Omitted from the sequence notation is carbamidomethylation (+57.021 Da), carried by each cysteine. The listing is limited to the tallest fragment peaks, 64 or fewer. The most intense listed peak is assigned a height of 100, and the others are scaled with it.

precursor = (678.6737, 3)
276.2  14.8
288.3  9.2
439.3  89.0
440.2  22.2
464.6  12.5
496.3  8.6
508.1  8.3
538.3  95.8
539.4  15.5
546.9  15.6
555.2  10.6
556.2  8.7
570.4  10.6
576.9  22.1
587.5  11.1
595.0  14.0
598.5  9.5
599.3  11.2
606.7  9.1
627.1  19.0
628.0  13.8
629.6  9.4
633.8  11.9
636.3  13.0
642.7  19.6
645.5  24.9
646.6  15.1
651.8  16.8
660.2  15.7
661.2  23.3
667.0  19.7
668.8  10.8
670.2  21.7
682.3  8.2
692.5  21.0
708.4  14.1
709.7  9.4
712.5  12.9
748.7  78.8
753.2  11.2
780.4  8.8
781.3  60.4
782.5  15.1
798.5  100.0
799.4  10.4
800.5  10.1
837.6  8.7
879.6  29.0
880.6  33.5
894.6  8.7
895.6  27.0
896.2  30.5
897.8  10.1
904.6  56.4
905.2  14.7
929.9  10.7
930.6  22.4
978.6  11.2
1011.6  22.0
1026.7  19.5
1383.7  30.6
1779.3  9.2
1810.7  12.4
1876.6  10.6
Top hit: LIN[Deamidated]GDPAVTEGEEGLVYTR
Confidence in the match: fairly confident
Not ruled out: none close
Matched intensity: 56%
Protein match: Uncharacterized protein (A0A516EZ42)
Organism: Amphora coffeiformis
Stretches of unproven order: N3-P6, G11-E12
Ions assigned: 276.2 (y2), 439.3 (y3), 440.2 (y3 13C), 496.3 (b5-H2O), 538.3 (y4), 539.4 (y4 13C), 576.9 (y10^2+), 599.3 (b12^2+), 682.3 (b7), 692.5 (b14^2+), 708.4 (y6), 712.5 (y13^2+), 748.7 (b15^2+), 781.3 (b8), 782.5 (b8 13C), 798.5 (b16^2+), 837.6 (y7), 895.6 (y17-H2O^2+), 904.6 (y17^2+), 930.6 (b18^2+), 1011.6 (b10), 1383.7 (b14)

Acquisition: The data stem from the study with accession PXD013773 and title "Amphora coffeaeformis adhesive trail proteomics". Derived from Amphora coffeiformis. The study identifies the proteins of the adhesive trails secreted by the gliding fouling diatom Amphora coffeaeformis. Adhesive material was analysed crude or as a gel-filtration-purified high-molecular-weight (HMW) component, either native or deglycosylated with anhydrous HF, by GeLC-MS/MS, with each gel lane cut into slices. The sample: material: adhesive trail material. Digest: trypsin. Fragments were measured at unit resolution, so match them within 0.5 m/z.